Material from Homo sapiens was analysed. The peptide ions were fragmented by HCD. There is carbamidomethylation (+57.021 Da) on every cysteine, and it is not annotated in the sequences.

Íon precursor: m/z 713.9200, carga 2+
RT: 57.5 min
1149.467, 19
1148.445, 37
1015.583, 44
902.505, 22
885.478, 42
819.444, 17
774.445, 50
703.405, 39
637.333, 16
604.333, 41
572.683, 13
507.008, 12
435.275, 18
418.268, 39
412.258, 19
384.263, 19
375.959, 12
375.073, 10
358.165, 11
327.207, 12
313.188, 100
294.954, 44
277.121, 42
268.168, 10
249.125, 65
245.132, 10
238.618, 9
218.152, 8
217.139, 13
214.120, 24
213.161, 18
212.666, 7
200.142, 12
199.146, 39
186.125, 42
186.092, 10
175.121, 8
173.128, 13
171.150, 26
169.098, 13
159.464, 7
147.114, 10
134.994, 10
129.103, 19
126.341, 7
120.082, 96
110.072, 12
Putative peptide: VVNVLQAVGESLAK [99%]
PTMs: none
Chemical formula: C63H111N17O20
Calculated monoisotopic mass: 1425.8191 Da
Error: +4.4 ppm
Matched intensity: 54%
From protein: GRIP and coiled-coil domain-containing protein 2 (GCC2, Q8IWJ2)
Organism: Homo sapiens
Residues the ladder does not order: G9-E10, S11-L12
Peak identities: 313.19 -> b3, 774.45 -> y8, 1015.58 -> y10, 186.13 -> int VN-CO, 885.48 -> y9-NH3, 604.33 -> y6, 703.41 -> y7, 199.15 -> b2, 418.27 -> y4, 171.15 -> a2, 214.12 -> int VN, 902.51 -> y9, 129.10 -> y1-H2O, 412.26 -> b4, 384.26 -> a4, 213.16 -> int VL, 327.21 -> int NVL, 200.14 -> y2-H2O, 147.11 -> y1, 218.15 -> y2